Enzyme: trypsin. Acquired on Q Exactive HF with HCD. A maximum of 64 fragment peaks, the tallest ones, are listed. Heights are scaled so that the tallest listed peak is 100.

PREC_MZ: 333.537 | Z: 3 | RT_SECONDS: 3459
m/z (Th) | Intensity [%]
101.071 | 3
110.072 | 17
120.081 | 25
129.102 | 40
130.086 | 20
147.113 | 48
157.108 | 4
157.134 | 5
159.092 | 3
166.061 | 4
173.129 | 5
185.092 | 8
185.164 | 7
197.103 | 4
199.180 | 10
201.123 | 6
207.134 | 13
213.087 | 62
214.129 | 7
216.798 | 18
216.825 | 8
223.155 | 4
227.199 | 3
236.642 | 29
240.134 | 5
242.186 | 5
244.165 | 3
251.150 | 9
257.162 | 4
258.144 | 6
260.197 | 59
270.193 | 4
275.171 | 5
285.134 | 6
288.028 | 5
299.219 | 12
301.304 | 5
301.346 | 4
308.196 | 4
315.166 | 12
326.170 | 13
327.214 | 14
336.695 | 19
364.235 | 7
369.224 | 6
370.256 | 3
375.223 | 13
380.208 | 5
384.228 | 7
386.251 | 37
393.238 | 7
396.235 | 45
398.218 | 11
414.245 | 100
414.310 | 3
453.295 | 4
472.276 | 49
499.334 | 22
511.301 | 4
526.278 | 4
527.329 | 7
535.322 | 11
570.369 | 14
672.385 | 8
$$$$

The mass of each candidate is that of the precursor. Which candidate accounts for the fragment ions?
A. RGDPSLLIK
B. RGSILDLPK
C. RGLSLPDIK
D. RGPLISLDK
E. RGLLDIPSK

Candidate C. Match counts for b and y ions: 4 for A, 8 for B, 11 for C, 4 for D and 6 for E.

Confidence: 0.99
What each peak is: 129.102 = y1-H2O | 130.086 = y1-NH3 | 147.113 = y1 | 173.129 = internal LS-CO | 185.092 = internal PD-CO | 197.103 = b2-NH3 | 201.123 = internal LS | 213.087 = internal PD | 214.129 = b2 | 236.642 = y4 2+ | 240.134 = internal GLS-H2O | 242.186 = y2-H2O | 258.144 = internal GLS | 260.197 = y2 | 299.219 = a3 | 326.170 = internal LPD | 327.214 = b3 | 375.223 = y3 | 386.251 = a4 | 393.238 = y7 2+ | 396.235 = b4-H2O | 414.245 = b4 | 472.276 = y4 | 499.334 = a5 | 527.329 = b5 | 672.385 = y6